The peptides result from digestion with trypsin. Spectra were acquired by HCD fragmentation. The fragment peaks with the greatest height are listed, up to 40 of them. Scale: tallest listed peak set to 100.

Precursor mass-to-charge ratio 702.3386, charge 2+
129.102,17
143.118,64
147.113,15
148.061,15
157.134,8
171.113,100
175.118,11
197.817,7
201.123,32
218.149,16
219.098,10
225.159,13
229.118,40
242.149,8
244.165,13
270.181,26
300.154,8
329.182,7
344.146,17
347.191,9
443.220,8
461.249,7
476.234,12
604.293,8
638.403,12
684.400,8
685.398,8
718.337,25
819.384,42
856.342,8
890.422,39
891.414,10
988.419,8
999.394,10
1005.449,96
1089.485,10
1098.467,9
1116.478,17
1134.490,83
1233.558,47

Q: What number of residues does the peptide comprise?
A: Length: 13 residues.

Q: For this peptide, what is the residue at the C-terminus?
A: Residue: lysine (K).

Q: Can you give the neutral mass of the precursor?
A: A neutral mass of 1402.663 Da follows from (m/z − 1.00728) × 2.

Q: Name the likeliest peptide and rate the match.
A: AVVEDATNQEEAK, firm

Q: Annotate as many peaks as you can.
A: 129.102 [y1-H2O] | 143.118 [a2] | 147.113 [y1] | 171.113 [b2] | 201.123 [y2-NH3] | 218.149 [y2] | 229.118 [internal-VE] | 270.181 [b3] | 329.182 [y3-H2O] | 344.146 [internal-VED] | 347.191 [y3] | 476.234 [y4] | 604.293 [y5] | 718.337 [y6] | 819.384 [y7] | 890.422 [y8] | 988.419 [y9-NH3] | 1005.449 [y9] | 1116.478 [y10-H2O] | 1134.490 [y10] | 1233.558 [y11]

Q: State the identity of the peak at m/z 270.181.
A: m/z 270.181 is identified as b3, representing the first 3 residues (AVV), charge 1+.

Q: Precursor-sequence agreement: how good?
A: With a calculated m/z of 702.3361, the error comes to +3.6 ppm.